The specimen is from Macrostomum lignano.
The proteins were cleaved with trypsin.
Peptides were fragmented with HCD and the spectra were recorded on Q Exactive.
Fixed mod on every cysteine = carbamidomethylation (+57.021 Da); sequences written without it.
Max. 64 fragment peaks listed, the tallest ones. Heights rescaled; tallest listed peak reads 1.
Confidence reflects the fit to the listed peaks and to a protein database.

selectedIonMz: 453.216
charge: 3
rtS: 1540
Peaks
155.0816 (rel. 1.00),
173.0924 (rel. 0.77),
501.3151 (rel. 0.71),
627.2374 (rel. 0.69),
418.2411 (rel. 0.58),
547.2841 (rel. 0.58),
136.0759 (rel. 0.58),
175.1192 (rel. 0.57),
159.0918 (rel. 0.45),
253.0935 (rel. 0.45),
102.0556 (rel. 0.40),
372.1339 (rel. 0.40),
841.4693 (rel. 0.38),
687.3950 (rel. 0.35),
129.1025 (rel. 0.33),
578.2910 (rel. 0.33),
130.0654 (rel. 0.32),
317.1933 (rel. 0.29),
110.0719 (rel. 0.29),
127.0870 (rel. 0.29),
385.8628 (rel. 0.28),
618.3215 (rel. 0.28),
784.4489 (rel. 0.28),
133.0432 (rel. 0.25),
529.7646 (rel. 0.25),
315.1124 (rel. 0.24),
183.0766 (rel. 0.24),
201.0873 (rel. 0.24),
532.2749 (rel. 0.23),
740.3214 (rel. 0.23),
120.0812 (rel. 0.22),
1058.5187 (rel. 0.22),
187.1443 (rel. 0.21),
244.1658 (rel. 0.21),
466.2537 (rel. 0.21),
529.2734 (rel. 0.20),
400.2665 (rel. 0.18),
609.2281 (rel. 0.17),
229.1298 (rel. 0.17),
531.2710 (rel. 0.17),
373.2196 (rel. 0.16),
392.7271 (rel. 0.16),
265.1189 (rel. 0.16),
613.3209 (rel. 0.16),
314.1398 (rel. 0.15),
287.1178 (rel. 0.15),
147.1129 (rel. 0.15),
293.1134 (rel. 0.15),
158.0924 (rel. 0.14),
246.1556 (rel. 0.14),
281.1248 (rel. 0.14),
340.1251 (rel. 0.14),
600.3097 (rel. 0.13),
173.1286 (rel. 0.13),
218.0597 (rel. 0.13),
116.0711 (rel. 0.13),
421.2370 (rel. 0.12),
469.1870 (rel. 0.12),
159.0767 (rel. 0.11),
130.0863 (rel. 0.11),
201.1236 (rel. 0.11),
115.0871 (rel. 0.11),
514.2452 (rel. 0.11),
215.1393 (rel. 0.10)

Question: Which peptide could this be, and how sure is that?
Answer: DHSATDLAETAAR
Confidence in the match: 0.99

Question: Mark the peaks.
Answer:
  102.0556 immonium E
  110.0719 immonium H
  158.0924 y1-NH3
  175.1192 y1
  229.1298 y2-NH3
  246.1556 y2
  253.0935 b2
  317.1933 y3
  340.1251 b3
  418.2411 y4
  529.2734 y5-H2O
  547.2841 y5
  600.3097 y6-H2O
  609.2281 b6-H2O
  618.3215 y6
  627.2374 b6
  740.3214 b7
Likely interfering peptide: EAPGCGPWTRPK, 3+, precursor 452.56. Ions: y1 147.1129, b2 201.0873, y2 244.1658, y3 400.2665, y4 501.3151, y5 687.3950, y6 784.4489, y7 841.4693, y9 1058.5187